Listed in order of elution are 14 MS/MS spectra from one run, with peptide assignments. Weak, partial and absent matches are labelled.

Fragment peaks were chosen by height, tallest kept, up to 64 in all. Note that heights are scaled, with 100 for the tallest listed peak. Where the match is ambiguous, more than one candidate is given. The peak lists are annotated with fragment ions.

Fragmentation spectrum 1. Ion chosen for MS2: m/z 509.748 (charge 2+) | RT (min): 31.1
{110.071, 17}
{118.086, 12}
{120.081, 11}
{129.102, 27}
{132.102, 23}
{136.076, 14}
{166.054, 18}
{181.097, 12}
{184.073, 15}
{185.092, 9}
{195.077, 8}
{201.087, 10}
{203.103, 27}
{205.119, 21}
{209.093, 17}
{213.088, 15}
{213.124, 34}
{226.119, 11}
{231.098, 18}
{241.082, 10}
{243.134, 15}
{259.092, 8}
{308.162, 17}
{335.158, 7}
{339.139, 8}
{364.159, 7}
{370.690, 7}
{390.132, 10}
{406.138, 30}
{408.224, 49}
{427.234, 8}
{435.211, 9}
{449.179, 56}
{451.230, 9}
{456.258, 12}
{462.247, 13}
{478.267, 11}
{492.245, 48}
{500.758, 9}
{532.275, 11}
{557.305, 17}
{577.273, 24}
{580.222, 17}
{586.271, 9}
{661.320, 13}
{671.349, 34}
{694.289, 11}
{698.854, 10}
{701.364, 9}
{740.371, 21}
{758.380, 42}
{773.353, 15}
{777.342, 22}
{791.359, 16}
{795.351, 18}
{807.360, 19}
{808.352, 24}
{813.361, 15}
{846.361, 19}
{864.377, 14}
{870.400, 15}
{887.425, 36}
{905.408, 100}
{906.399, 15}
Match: unknown
Precursor neutral mass: 1017.481 Da

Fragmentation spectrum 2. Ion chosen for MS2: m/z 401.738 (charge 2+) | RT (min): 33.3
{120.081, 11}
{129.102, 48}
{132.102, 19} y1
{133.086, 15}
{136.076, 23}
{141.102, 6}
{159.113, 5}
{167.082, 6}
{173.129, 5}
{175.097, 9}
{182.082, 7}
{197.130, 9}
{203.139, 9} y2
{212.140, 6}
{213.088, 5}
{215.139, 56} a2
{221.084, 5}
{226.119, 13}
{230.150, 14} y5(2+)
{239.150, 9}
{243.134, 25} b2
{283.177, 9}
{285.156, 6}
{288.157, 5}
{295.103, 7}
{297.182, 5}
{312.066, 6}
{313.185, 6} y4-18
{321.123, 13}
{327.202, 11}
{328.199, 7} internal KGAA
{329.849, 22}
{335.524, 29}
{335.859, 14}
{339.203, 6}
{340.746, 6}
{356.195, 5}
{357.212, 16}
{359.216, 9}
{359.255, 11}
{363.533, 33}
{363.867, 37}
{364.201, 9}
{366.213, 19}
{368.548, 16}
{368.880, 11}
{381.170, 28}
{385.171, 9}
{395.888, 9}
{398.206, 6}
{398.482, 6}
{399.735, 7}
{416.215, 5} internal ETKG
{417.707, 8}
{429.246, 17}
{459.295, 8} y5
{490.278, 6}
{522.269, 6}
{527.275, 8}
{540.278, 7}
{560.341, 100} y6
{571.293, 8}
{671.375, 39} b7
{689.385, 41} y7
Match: LETKGAAL
Confidence: 40%
Competing matches: IETKQAL - 35%; IETQKAL - 10%
The evidence is split between these peptides.
Precursor neutral mass: 801.461 Da

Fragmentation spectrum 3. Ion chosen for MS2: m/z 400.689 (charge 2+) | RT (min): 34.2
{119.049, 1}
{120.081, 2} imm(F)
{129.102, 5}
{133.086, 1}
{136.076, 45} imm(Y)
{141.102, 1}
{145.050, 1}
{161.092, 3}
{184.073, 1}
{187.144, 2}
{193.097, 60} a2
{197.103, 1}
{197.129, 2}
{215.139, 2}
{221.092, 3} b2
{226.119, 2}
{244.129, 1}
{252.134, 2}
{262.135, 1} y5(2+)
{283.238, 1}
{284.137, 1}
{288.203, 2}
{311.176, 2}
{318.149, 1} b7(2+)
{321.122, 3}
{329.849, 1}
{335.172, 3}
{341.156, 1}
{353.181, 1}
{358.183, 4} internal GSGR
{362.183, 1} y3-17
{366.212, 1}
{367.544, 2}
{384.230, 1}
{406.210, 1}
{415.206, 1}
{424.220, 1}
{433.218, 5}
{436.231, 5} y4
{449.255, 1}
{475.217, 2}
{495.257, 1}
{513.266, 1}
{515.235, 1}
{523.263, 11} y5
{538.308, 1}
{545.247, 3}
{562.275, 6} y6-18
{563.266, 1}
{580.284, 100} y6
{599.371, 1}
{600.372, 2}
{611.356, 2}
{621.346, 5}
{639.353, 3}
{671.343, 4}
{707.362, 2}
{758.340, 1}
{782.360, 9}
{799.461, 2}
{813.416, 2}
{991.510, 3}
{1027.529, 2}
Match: GYGSGRGF
Confidence: 90%
Precursor neutral mass: 799.363 Da

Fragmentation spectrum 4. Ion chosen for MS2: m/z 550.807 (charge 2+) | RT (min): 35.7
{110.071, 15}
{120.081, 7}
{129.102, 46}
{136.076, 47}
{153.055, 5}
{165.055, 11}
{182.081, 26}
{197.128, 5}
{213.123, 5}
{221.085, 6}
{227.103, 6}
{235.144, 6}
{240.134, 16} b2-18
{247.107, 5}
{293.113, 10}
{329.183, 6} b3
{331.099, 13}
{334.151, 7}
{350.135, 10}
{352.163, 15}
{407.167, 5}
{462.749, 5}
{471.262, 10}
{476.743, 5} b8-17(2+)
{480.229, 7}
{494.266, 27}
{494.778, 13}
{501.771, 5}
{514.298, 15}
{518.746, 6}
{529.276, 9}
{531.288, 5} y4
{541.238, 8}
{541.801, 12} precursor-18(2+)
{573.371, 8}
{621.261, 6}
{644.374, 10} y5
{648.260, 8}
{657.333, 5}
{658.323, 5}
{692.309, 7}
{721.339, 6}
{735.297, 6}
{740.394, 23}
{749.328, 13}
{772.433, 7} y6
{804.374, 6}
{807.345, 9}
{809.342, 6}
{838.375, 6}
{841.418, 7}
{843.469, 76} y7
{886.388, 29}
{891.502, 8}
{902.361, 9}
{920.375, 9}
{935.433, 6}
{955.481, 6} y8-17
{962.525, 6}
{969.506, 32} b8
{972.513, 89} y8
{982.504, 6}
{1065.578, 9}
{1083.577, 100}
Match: KEAQLRNEL
Confidence: 99%
Precursor neutral mass: 1099.599 Da

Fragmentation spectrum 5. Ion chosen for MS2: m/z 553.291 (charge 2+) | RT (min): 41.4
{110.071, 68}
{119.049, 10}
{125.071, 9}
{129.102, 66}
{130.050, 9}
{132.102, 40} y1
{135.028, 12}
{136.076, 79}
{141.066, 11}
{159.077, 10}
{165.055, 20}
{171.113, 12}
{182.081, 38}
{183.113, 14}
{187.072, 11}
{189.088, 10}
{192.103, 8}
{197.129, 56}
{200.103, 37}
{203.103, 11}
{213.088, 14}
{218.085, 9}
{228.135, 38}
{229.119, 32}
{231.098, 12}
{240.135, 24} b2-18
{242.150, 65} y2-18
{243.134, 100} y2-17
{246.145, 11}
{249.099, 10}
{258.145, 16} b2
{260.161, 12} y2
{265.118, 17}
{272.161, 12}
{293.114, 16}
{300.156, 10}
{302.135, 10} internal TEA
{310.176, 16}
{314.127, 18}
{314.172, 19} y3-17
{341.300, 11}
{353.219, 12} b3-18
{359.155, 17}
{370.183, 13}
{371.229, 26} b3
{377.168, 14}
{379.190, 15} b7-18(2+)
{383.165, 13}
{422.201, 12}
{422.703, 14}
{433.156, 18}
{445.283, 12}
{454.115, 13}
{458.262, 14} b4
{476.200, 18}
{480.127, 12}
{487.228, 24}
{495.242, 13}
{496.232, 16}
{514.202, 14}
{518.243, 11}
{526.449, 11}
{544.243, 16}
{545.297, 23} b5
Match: KELSSTEAQL
Confidence: 95%
Precursor neutral mass: 1104.567 Da

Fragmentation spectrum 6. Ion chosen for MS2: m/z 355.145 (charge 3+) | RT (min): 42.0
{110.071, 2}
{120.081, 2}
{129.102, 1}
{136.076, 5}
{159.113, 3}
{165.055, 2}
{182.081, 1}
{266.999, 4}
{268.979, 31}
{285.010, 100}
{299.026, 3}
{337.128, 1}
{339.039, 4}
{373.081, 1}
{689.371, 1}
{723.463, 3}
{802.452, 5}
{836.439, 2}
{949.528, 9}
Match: unknown
Precursor neutral mass: 1062.413 Da

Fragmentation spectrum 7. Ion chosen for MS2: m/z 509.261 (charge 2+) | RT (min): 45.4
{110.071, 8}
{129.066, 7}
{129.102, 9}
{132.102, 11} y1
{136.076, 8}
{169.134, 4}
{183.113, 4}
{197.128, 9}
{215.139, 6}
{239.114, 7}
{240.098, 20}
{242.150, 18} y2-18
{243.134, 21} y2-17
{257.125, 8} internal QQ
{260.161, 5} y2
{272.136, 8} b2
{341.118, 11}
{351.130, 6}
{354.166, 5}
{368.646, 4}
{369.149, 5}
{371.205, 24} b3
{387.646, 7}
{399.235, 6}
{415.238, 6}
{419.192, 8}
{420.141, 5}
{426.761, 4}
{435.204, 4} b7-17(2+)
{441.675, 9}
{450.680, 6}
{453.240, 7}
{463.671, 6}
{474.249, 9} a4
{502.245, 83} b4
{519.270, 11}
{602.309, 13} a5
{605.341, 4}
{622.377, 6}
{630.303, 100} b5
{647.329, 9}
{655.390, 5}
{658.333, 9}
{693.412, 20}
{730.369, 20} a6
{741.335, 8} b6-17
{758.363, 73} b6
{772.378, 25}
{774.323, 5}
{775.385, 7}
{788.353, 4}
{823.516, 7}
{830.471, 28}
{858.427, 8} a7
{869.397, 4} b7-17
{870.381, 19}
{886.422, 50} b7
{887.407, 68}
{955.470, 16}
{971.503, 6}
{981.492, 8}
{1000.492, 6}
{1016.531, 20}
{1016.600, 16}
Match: RDVMQQQL
Confidence: 90%
Precursor neutral mass: 1016.507 Da

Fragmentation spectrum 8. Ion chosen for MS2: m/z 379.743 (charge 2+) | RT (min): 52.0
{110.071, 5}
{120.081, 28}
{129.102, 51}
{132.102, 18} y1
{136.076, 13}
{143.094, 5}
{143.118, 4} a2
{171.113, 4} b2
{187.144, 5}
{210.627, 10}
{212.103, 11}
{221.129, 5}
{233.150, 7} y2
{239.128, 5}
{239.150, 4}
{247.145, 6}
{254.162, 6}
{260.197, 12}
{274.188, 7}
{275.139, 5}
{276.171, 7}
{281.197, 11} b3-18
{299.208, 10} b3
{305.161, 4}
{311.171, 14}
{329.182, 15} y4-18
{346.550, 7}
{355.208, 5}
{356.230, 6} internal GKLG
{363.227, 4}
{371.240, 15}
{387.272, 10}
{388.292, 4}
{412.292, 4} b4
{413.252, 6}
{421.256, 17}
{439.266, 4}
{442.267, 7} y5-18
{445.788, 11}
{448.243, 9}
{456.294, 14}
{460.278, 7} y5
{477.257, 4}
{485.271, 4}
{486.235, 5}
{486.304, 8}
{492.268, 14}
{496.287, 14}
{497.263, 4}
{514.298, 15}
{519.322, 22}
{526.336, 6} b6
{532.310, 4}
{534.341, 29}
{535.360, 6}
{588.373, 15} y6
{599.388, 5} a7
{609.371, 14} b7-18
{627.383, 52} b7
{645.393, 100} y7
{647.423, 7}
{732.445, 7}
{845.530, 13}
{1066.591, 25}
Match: LGKLGGTL
Confidence: 90%
Precursor neutral mass: 757.471 Da
Likely co-fragmented peptide: TPRHIIVRF (3+), giving b3 (355.208), y3 (421.256), b4 (492.268), y4 (534.341), y5 (647.423)

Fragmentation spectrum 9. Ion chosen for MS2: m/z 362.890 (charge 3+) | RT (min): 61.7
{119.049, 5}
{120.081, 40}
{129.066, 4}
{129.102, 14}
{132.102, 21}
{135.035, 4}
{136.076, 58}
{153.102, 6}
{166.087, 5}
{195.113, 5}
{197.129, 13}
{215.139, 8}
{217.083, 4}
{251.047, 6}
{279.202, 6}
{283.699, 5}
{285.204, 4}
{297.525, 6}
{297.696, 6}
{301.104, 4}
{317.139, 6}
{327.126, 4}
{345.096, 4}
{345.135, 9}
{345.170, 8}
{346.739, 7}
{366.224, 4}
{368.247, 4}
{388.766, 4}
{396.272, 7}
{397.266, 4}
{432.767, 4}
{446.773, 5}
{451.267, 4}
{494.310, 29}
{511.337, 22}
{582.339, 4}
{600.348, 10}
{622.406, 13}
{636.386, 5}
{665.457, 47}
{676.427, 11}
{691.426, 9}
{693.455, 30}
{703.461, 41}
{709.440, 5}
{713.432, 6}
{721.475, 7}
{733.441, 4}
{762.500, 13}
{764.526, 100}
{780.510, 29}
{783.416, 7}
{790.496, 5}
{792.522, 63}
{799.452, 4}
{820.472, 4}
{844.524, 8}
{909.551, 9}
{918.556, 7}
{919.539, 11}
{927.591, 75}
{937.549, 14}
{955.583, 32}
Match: not identified
Precursor neutral mass: 1085.648 Da

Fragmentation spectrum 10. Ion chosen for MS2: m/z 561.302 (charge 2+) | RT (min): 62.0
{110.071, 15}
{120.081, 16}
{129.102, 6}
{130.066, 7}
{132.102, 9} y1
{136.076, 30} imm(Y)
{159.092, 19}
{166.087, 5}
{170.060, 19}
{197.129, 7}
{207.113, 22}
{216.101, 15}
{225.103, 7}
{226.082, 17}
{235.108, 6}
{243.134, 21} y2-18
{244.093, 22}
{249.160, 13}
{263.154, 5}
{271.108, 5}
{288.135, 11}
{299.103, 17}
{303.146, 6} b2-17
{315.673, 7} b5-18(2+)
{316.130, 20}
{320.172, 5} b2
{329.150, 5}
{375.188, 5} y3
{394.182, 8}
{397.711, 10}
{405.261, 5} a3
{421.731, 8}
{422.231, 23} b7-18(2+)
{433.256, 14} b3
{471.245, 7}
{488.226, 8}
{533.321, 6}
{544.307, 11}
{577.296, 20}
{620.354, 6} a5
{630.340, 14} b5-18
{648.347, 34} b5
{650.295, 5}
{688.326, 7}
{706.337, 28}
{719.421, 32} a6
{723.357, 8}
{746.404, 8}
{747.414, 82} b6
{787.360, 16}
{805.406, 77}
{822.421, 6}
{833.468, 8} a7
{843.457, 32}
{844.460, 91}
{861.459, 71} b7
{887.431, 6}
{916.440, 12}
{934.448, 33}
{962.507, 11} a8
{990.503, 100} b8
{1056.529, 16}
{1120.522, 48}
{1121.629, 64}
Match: RYLQSVNEL
Confidence: 95%
Precursor neutral mass: 1120.589 Da

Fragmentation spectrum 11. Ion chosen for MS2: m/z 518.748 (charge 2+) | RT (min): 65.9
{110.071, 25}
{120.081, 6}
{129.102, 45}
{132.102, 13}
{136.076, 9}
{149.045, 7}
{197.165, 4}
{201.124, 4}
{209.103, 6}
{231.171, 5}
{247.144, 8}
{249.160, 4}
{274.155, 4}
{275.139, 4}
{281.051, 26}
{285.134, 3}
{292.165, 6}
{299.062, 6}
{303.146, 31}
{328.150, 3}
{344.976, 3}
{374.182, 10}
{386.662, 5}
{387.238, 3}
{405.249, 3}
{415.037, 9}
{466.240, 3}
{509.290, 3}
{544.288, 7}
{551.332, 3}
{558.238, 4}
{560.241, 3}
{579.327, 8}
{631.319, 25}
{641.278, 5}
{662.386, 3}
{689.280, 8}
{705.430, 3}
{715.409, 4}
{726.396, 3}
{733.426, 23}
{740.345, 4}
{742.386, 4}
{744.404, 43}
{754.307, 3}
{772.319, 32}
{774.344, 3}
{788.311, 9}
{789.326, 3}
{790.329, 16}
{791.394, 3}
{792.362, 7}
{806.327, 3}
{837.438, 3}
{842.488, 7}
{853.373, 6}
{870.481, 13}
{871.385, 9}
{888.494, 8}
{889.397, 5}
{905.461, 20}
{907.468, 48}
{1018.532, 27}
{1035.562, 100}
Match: no confident match
Precursor neutral mass: 1035.481 Da
Part of the spectrum fits: KYLSGIAHF (2+), giving b2 (292.165), y2 (303.146), y3 (374.182), b3 (405.249), y5 (544.288), y6 (631.319), b6 (662.386), b7 (733.426), y7 (744.404), b8 (870.481), y8 (907.468)

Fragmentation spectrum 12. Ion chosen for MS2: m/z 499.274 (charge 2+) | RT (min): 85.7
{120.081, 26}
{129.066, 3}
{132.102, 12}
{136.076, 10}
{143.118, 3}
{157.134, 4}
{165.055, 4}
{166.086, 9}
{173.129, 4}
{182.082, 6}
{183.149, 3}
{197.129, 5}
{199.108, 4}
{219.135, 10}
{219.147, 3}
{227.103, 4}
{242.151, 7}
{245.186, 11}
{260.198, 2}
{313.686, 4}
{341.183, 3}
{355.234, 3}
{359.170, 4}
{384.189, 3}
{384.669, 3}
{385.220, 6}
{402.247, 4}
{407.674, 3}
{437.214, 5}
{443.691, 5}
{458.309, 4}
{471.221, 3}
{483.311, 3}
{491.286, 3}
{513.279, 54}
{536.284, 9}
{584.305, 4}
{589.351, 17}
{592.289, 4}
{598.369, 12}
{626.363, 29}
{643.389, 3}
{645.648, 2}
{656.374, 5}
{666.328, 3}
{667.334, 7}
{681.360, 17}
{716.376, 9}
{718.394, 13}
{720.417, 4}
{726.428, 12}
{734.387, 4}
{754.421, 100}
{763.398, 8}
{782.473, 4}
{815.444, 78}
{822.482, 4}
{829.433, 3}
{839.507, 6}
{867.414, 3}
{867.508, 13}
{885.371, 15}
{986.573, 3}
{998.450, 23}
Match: unidentified
Precursor neutral mass: 996.533 Da

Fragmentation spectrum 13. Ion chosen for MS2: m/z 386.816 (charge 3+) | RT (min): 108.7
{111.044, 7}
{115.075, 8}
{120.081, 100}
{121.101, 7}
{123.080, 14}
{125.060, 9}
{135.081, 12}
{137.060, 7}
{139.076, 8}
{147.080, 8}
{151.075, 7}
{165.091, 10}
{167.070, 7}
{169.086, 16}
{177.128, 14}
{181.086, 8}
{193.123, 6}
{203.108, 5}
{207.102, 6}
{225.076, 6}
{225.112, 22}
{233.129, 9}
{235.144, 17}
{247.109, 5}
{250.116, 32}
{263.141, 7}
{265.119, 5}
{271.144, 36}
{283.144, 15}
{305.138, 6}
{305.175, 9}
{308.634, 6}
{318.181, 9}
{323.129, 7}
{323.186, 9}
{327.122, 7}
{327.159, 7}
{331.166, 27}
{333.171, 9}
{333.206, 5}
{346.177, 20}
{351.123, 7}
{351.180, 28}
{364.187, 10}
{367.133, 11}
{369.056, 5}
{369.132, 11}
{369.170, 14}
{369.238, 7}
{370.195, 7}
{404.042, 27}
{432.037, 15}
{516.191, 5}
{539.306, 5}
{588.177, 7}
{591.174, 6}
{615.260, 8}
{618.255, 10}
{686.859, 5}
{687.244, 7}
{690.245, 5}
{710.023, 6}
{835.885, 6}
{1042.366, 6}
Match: no peptide assigned
Precursor neutral mass: 1157.426 Da

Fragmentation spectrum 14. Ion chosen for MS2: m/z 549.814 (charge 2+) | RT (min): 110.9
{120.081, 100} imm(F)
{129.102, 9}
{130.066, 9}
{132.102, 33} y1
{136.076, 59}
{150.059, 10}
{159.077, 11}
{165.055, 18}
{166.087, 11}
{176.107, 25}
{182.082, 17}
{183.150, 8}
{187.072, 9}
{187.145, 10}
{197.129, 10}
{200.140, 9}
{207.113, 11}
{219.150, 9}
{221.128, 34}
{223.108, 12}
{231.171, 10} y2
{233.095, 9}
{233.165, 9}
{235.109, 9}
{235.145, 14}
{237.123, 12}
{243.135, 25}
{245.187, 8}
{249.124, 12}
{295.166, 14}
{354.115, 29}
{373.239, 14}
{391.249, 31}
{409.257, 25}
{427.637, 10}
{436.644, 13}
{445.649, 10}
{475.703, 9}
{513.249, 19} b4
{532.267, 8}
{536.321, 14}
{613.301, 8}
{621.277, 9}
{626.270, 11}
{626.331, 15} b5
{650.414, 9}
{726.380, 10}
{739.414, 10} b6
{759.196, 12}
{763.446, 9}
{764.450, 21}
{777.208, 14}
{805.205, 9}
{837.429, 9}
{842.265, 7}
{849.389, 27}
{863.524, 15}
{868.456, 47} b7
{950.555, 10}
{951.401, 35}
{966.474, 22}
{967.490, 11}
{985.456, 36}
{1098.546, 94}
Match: VEHFILEVI
Confidence: 90%
Precursor neutral mass: 1097.613 Da

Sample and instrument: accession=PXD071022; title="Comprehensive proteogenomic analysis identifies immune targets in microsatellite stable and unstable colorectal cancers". The origin of the sample is Homo sapiens. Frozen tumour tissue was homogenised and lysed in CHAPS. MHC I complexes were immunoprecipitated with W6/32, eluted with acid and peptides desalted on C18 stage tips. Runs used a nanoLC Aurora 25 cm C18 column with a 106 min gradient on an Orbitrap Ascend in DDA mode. Recorded for this sample: material: primary tumor tissue (large intestine); clinical group: colorectal adenocarcinoma; extract: HLA class I peptides (W6/32 immunoprecipitation). The peptides were analyzed without enzymatic digestion. Measurements were performed with Orbitrap Ascend as the instrument.